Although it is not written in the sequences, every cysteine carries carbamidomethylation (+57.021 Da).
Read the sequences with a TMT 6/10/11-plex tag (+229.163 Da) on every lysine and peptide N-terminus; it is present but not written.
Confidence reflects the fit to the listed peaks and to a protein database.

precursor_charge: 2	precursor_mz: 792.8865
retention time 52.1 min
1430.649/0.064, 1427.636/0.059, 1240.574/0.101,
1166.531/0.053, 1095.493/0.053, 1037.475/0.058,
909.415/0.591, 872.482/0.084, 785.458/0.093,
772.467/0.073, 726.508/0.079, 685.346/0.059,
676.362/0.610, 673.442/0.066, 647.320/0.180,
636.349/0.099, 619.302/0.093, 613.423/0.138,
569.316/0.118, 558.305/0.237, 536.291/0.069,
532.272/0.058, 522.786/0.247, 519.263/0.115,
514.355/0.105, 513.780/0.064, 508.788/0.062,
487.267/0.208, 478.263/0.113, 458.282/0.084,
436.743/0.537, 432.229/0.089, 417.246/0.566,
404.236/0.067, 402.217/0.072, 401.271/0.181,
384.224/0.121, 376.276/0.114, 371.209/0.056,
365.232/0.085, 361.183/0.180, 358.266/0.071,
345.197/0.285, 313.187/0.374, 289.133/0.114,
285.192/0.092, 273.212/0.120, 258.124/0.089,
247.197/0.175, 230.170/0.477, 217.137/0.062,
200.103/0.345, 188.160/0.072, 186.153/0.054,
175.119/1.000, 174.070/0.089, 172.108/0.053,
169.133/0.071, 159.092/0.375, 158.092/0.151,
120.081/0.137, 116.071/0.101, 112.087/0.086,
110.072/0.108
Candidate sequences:
* N[Deamidated]SSQFDWALMR, 99%
Chemical formula: C67[13C]4H106N17[15N]O21S | Monoisotopic mass: 1583.7605 Da | Matched intensity: 43% | Bonds covered: 8 of 10 | Protein match: Leucine-rich PPR motif-containing protein, mitochondrial (Lrpprc, Q6PB66) | Taxon: Mus musculus
Explained peaks: 175.119 (y1), 676.362 (y5), 1240.574 (y10), 345.197 (b1), 432.229 (b2), 519.263 (b3), 647.320 (b4), 909.415 (b6), 1095.493 (b7), 1166.531 (b8), 158.092 (y1-17), 289.133 (y2-17), 402.217 (y3-17), 404.236 (a2), 371.209 (internal WAL), 112.087 (imm. R-17), 120.081 (imm. F), 159.092 (imm. W), 230.170 (tag ion)

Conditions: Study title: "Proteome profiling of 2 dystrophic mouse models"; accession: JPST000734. Biological source: Mus musculus. Digestion enzyme: trypsin. MS instrument: Q Exactive | fragmentation: HCD.